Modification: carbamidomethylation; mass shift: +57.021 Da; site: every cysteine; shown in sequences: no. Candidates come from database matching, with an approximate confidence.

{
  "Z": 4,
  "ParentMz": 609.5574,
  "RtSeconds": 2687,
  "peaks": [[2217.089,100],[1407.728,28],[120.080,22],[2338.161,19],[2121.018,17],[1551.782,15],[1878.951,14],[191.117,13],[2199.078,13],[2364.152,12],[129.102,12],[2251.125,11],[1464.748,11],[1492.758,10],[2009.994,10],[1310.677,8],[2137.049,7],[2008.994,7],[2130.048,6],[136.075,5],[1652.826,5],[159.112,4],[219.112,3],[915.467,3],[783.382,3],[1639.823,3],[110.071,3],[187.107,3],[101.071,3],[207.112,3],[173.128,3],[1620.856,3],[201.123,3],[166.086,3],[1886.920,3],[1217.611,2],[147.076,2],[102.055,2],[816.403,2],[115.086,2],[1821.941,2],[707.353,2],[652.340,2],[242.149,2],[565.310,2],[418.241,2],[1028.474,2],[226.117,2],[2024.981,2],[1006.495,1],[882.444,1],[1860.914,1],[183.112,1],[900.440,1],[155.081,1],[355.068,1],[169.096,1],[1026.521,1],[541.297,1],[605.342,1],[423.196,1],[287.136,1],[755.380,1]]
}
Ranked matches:
#1 AFSSRSFTSGPGARISSSSFSRVG | confident, 99%
Mods: none
Elemental formula: C104H163N33O35
Monoisotopic mass: 2434.1989 Da
Cleavages seen: 14 of 23
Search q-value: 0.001
Protein's organism: Mus musculus
Order not fixed by the main ion series: S4-R5, G12-R14, I15-S18, S21-G24
Peak identities:
imm F: 120.080
internal-GP: 155.081
internal-IS-28: 173.128
internal-IS-18: 183.112
a2: 191.117
internal-IS: 201.123
b2: 219.112
internal-PGA: 226.117
y4: 418.241
y5: 565.310
y6: 652.340
a7: 755.380
b7: 783.382
y18^2: 900.440
y10: 1026.521
b10: 1028.474
y13: 1310.677
y14: 1407.728
y15: 1464.748
y16: 1551.782
y17: 1652.826
y19: 1886.920
y21: 2130.048
y22-18: 2199.078
y22: 2217.089
y23: 2364.152

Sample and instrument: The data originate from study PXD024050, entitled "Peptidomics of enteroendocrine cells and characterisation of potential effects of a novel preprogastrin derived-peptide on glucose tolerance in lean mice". The sample derives from Mus musculus. Data were acquired on peptides that had not been treated with a protease. Acquired on Q Exactive.